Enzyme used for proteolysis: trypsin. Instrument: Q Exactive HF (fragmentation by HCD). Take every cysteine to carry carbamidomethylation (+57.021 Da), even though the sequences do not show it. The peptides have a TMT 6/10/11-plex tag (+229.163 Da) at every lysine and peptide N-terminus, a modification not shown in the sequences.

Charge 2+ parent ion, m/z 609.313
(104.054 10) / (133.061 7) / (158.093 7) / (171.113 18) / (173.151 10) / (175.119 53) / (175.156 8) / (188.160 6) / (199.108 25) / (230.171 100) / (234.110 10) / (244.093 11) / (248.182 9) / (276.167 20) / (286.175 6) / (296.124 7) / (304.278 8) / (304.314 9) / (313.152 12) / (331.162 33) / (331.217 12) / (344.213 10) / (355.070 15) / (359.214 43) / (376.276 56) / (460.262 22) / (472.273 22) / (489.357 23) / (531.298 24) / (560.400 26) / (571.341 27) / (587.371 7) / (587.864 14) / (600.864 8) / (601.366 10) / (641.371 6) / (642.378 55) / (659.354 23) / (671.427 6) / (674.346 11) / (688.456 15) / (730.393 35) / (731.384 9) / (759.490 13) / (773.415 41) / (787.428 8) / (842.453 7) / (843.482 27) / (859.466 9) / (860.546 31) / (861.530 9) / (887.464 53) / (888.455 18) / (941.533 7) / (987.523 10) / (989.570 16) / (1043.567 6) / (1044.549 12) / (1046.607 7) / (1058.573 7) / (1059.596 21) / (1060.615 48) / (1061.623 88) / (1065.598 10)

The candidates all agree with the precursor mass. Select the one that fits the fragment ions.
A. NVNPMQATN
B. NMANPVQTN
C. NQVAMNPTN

C
Matches (b and y ions) = 3 for A, 3 for B and 9 for C.

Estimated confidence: confident
Labelled peaks:
immonium M	104.054
y1	133.061
tag ion	230.171
y2	234.110
y3-H2O	313.152
y3	331.162
b1	344.213
b2	472.273
b3	571.341
b4	642.378
b5	773.415
a6	859.466
b6	887.464